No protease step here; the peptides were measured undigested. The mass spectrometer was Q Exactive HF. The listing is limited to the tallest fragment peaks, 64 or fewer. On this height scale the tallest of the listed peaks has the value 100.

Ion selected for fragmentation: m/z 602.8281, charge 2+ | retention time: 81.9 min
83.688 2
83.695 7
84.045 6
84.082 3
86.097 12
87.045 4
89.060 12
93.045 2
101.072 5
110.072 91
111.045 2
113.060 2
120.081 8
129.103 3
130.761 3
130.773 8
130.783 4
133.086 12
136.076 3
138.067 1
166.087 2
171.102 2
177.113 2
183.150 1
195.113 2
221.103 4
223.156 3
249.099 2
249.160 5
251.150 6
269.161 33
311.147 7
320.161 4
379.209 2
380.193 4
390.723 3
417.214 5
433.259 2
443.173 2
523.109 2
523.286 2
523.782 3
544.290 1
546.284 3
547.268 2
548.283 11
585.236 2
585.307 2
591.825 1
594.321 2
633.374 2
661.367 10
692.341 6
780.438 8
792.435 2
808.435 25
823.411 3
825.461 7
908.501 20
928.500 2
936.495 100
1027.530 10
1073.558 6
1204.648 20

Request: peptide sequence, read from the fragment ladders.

The precursor ion at m/z 602.8281 carries charge 2+, so its neutral mass is 1203.642 Da.

The y-ion series, read from the C-terminus, with a start of 19.018 (water plus a proton):
y2 269.161: +250.143 = perhaps H + L/I (order unknown)
y4 544.290: +275.129 = perhaps F + Q, or K + M(+15.99) (order unknown)
y? 928.500: +384.210 = a stretch that the mass alone does not identify
Between the last y ion and the whole peptide (MH+): 276.15 = perhaps L/I + Y (order unknown)

Beginning at a proton (1.007), read the b ions from the N-terminus:
b? 433.259: +432.252 = a stretch that the mass alone does not identify
b? 548.283: +115.024 = D
b? 661.367: +113.084 = L/I
b? 808.435: +147.068 = F
b? 936.495: +128.060 = Q
b? 1073.558: +137.063 = H
Subtracting water and the last b ion from MH+: 113.08 = L/I

Joining the ladders at b 433.259 and y 928.500: 156.10 = R

Partial sequence: {276.15}RDLFQHL. Leu and Ile weigh the same, so both are written L.

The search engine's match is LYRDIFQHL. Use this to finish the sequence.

276.15 = LY (calculated 276.147)
Whole peptide: calculated 1203.640 Da, measured 1203.642.

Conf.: 0.99
Explained peaks:
84.045: immonium Q-NH3
86.097: immonium L/I
101.072: immonium Q
110.072: immonium H
120.081: immonium F
136.076: immonium Y
249.160: a2
251.150: y2-H2O
269.161: y2
379.209: y3-H2O
380.193: y3-NH3
433.259: b3
544.290: y4
546.284: y8++
548.283: b4
633.374: a5
661.367: b5
780.438: a6
808.435: b6
908.501: a7
928.500: y7
936.495: b7
1073.558: b8
1204.648: p